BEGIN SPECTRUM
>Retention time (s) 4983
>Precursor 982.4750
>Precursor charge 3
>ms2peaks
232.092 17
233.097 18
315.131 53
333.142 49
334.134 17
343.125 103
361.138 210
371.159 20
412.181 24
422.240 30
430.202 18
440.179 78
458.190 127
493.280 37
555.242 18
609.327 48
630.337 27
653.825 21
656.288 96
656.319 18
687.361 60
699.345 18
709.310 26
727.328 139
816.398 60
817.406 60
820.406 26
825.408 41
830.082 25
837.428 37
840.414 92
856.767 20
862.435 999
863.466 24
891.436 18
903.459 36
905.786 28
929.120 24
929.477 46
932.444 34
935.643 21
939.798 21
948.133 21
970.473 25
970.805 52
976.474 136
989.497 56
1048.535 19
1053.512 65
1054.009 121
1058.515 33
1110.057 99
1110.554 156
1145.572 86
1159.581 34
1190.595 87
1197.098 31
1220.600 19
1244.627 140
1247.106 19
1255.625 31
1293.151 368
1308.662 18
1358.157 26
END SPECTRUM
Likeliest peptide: SGSEPPTALELDVSQQLTELE(cam)GNAQFK [0.20]; SGSEPPTALELDVSQQLTE(cam)LEGNAQFK [0.15]
Peak assignments (top candidate): y3 = 422.240, y4 = 493.280, y11++ = 653.825, y14++ = 825.408, y16++ = 932.444, y18++ = 1053.512, y19++ = 1110.057, y20++ = 1145.572, y22++ = 1244.627, y23++ = 1293.151, b3 = 232.092, b4 = 361.138, b5 = 458.190, b6 = 555.242, b7 = 656.288, b8 = 727.328, b9 = 840.414, y14-H2O++ = 816.398, b4-H2O = 343.125, b5-H2O = 440.179, b8-H2O = 709.310, a4 = 333.142, precursor-H2O+++ = 976.474, int(PPTALE) = 609.327, y18++ iso1 = 1054.009, y19++ iso1 = 1110.554

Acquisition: Source organism: Adineta vaga. Conditions of this sample: material: whole animal soluble protein extract. Protease: trypsin. Analysis was carried out on timsTOF Pro.